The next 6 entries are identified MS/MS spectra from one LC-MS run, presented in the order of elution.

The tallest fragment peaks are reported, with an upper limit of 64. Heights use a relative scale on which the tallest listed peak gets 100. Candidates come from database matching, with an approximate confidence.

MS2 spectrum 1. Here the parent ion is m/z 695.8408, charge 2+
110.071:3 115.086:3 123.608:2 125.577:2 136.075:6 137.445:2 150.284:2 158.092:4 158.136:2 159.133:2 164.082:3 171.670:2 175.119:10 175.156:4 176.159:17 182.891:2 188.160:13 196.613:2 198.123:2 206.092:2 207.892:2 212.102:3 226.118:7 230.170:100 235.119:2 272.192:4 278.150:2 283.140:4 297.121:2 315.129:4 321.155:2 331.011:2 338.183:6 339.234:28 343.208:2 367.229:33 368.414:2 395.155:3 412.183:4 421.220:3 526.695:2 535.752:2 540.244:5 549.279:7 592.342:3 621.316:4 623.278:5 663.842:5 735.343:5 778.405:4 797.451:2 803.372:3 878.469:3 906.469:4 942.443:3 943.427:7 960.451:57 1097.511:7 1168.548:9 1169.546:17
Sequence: (+229.16)-HPQGEQM(+15.99)YR
P(correct): 99%
From protein: Plectin (PLEC, Q15149); Position in protein: 601-609; Precursor neutral mass: 1389.667 Da
Assigned peaks: y1 (175.119); y2 (338.183); b1 (367.229); b3 (592.342); b5 (778.405); b6 (906.469); y1-NH3 (158.092); y2-NH3 (321.155); y3-CH4SO (421.220); y4-CH4SO (549.279); y6-CH4SO (735.343); y8-CH4SO (960.451); a1 (339.234); a6 (878.469); parent-CH4SO^2 (663.842); PQG internal (283.140); QGE-H2O internal (297.121); QGE internal (315.129); PQGE internal (412.183); PQGEQ internal (540.244); immonium H (110.071); immonium Y (136.075); whole tag (230.170)

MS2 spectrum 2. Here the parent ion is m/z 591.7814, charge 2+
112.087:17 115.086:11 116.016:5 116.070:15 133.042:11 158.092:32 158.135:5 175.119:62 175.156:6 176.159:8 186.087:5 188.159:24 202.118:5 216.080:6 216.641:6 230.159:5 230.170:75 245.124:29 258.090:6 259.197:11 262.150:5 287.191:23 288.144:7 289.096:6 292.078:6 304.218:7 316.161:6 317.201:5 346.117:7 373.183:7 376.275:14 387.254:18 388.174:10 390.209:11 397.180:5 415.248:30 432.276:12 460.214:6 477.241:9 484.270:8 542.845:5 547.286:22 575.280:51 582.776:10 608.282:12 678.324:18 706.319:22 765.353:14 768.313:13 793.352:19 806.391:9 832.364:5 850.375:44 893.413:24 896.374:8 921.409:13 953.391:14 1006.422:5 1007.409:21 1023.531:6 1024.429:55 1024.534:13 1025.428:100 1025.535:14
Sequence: (+229.16)-GQC(+57.02)MSGASR
P(correct): 99%
From protein: A-kinase anchor protein 8-like (AKAP8L, Q9ULX6); Position in protein: 209-217; Precursor neutral mass: 1181.548 Da
Assigned peaks: y1 (175.119); y2 (262.150); y4 (390.209); y5 (477.241); y6 (608.282); y7 (768.313); y8 (896.374); b1 (287.191); b2 (415.248); b3 (575.280); b4 (706.319); b5 (793.352); b6 (850.375); b7 (921.409); y1-NH3 (158.092); y2-NH3 (245.124); y3-NH3 (316.161); y4-NH3 (373.183); y5-NH3 (460.214); b6-H2O (832.364); a1 (259.197); a2 (387.254); a3 (547.286); a4 (678.324); a5 (765.353); a7 (893.413); parent-H2O^2 (582.776); QC(+57.02) internal (289.096); C(+57.02)M internal (292.078); immonium R-NH3 (112.087); immonium C(cam) (133.042); whole tag (230.170)

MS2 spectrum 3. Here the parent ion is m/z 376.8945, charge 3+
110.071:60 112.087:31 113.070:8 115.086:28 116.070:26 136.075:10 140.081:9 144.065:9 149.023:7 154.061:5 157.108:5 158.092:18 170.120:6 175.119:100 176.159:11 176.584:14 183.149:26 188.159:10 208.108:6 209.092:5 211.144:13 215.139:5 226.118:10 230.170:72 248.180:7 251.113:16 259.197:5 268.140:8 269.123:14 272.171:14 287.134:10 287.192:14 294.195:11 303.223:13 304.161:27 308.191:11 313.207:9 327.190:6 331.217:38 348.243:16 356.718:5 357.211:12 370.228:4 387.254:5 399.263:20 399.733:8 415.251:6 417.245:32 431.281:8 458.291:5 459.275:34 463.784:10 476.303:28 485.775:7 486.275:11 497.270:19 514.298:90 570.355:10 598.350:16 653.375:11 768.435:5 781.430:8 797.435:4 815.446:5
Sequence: (+229.16)-TQRPLER
P(correct): 99%
From protein: Envoplakin (EVPL, Q92817); Position in protein: 947-953; Precursor neutral mass: 1127.662 Da
Assigned peaks: y1 (175.119); y2 (304.161); y3 (417.245); y4 (514.298); y6^2 (399.733); b1 (331.217); b2 (459.275); b3^2 (308.191); b4^2 (356.718); y1-H2O (157.108); y1-NH3 (158.092); y2-NH3 (287.134); y4-NH3 (497.270); y5-NH3 (653.375); y5-NH3^2 (327.190); y6-NH3 (781.430); b3-NH3 (598.350); a1 (303.223); a2 (431.281); PL-CO internal (183.149); PL internal (211.144); immonium R-NH3 (112.087); whole tag (230.170)

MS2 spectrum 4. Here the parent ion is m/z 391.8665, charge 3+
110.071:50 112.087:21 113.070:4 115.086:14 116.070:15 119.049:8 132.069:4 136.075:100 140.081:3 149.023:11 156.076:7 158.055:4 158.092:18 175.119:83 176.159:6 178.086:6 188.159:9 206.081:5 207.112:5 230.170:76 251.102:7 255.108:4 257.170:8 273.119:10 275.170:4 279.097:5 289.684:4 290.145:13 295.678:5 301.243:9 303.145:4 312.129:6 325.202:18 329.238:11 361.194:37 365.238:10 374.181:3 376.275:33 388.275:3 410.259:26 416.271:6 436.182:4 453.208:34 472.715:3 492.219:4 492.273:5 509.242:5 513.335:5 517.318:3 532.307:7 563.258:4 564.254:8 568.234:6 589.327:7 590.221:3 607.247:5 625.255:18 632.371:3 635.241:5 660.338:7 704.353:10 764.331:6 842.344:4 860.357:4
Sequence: (+229.16)-YRGDYDR
P(correct): 99%
From protein: Heterogeneous nuclear ribonucleoprotein U-like protein 2 (HNRNPUL2, Q1KMD3); Position in protein: 694-700; Precursor neutral mass: 1172.578 Da
Assigned peaks: y1 (175.119); y2 (290.145); y3 (453.208); y4 (568.234); y5 (625.255); b2^2 (275.170); b4^2 (361.194); y1-NH3 (158.092); y2-NH3 (273.119); y3-NH3 (436.182); y5-H2O (607.247); y6-NH3 (764.331); b2-NH3 (532.307); b3-NH3 (589.327); b4-NH3 (704.353); a1 (365.238); DY-CO internal (251.102); DY internal (279.097); RGDY internal (492.219); immonium R-NH3 (112.087); immonium Y (136.075); whole tag (230.170)

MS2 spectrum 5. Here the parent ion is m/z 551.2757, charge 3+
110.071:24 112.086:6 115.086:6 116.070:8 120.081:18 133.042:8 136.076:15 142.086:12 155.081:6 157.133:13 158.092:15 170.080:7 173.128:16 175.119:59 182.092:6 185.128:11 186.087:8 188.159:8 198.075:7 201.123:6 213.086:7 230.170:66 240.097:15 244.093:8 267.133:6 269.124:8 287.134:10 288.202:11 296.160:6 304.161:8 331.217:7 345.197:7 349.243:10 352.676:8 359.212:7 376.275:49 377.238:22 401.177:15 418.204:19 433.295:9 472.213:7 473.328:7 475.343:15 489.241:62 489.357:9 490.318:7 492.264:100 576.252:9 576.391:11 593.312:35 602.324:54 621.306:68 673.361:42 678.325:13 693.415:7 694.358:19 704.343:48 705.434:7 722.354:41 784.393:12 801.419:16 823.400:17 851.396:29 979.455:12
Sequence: (+229.16)-FDETEQALANER
P(correct): 99%
From protein: Probable ATP-dependent RNA helicase DDX46 (DDX46, Q7L014); Position in protein: 780-791; Precursor neutral mass: 1650.805 Da
Assigned peaks: y1 (175.119); y2 (304.161); y3 (418.204); y4 (489.241); y5 (602.324); y6 (673.361); y7 (801.419); b1 (377.238); b2 (492.264); b3 (621.306); b4 (722.354); b5 (851.396); b6 (979.455); y1-NH3 (158.092); y2-NH3 (287.134); y3-NH3 (401.177); y4-NH3 (472.213); y7-NH3 (784.393); b4-H2O (704.343); a1 (349.243); a3 (593.312); a4 (694.358); a5 (823.400); AL-CO internal (157.133); AL internal (185.128); AN internal (186.087); NE internal (244.093); immonium R-NH3 (112.086); immonium F (120.081); whole tag (230.170)

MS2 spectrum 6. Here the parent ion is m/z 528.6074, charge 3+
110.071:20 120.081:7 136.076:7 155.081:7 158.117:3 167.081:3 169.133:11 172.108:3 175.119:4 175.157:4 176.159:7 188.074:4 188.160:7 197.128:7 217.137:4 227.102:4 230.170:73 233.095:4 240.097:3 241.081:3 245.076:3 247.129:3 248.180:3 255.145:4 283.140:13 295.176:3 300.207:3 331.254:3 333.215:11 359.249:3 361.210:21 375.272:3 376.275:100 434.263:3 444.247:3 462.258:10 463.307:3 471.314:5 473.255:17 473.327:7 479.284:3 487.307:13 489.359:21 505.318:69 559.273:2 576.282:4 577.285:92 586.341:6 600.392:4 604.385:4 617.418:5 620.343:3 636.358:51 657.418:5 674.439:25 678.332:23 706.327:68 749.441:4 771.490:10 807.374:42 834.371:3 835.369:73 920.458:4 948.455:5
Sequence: (+229.16)-MTDEEIMEK(+229.16)
P(correct): 99%
From protein: Serine/threonine-protein kinase PAK 2 (PAK2, Q13177); Position in protein: 227-235; Precursor neutral mass: 1582.800 Da
Assigned peaks: y1 (376.275); y2 (505.318); y3 (636.358); y4 (749.441); b1 (361.210); b2 (462.258); b3 (577.285); b4 (706.327); b5 (835.369); b6 (948.455); y1-NH3 (359.249); y2-H2O (487.307); b2-H2O (444.247); b3-H2O (559.273); a1 (333.215); a2 (434.263); a4 (678.332); a5 (807.374); a6 (920.458); DE internal (245.076); whole tag (230.170)

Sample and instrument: Taxon: Homo sapiens. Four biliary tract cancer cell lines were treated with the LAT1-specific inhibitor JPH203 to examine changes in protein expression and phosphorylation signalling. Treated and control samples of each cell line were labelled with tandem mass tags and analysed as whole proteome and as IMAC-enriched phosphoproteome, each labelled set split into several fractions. Conditions of this sample: strain: KKU-213; material: biliary tract cancer cells; extract: whole proteome. Protein cleavage by trypsin. The spectra were recorded on Q Exactive.